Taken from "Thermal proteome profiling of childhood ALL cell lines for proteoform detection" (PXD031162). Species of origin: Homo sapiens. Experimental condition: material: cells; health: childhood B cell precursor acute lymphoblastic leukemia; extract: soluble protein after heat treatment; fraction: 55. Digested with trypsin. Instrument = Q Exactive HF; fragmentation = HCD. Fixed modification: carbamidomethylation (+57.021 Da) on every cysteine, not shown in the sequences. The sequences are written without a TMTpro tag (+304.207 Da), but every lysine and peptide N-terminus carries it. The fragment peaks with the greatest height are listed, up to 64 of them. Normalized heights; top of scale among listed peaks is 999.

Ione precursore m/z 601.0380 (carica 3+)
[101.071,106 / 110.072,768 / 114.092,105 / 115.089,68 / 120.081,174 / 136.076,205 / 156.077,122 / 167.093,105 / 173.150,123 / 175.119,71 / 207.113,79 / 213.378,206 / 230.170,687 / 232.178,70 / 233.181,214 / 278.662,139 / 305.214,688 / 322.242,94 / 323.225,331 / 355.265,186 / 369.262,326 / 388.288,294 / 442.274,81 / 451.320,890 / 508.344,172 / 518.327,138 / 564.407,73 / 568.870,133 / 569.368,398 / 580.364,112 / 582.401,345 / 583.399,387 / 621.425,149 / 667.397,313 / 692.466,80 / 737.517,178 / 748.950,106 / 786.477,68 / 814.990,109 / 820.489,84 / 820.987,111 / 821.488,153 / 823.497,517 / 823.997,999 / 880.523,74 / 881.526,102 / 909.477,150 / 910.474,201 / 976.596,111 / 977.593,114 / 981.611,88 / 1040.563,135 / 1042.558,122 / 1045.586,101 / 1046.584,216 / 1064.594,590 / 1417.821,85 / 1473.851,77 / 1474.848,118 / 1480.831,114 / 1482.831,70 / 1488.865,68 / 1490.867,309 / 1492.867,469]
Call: KPSNVSEK 99%
Elemental formula: C61[13C]21H140N14[15N]6O23; Calculated mass: 1800.0927 Da; Precursor error: -0.3 ppm; Bonds covered: 5 of 7; Source protein: SAM domain-containing protein SAMSN-1 (SAMSN1, Q9NSI8); Protein positions: 5-12; Species: Homo sapiens; Observed mass: 1800.092 Da; Order not shown by the fragments: P2-N4
Peak identities:
[101.071,106 [n/a] / 110.072,768 [n/a] / 114.092,105 [n/a] / 115.089,68 [n/a] / 120.081,174 [n/a] / 136.076,205 [n/a] / 156.077,122 [n/a] / 167.093,105 [n/a] / 173.150,123 [n/a] / 175.119,71 [n/a] / 207.113,79 [n/a] / 213.378,206 [n/a] / 230.170,687 [n/a] / 232.178,70 [n/a] / 233.181,214 [n/a] / 278.662,139 [n/a] / 305.214,688 [intact tag] / 322.242,94 [n/a] / 323.225,331 [n/a] / 355.265,186 [n/a] / 369.262,326 [b1²⁺] / 388.288,294 [n/a] / 442.274,81 [n/a] / 451.320,890 [y1] / 508.344,172 [n/a] / 518.327,138 [b4²⁺] / 564.407,73 [n/a] / 568.870,133 [n/a] / 569.368,398 [n/a] / 580.364,112 [y2] / 582.401,345 [n/a] / 583.399,387 [n/a] / 621.425,149 [n/a] / 667.397,313 [y3] / 692.466,80 [n/a] / 737.517,178 [b1] / 748.950,106 [n/a] / 786.477,68 [n/a] / 814.990,109 [n/a] / 820.489,84 [n/a] / 820.987,111 [n/a] / 821.488,153 [n/a] / 823.497,517 [n/a] / 823.997,999 [n/a] / 880.523,74 [n/a] / 881.526,102 [n/a] / 909.477,150 [n/a] / 910.474,201 [n/a] / 976.596,111 [n/a] / 977.593,114 [n/a] / 981.611,88 [n/a] / 1040.563,135 [n/a] / 1042.558,122 [n/a] / 1045.586,101 [n/a] / 1046.584,216 [y7-H2O] / 1064.594,590 [y7] / 1417.821,85 [n/a] / 1473.851,77 [n/a] / 1474.848,118 [n/a] / 1480.831,114 [n/a] / 1482.831,70 [n/a] / 1488.865,68 [n/a] / 1490.867,309 [n/a] / 1492.867,469 [n/a]]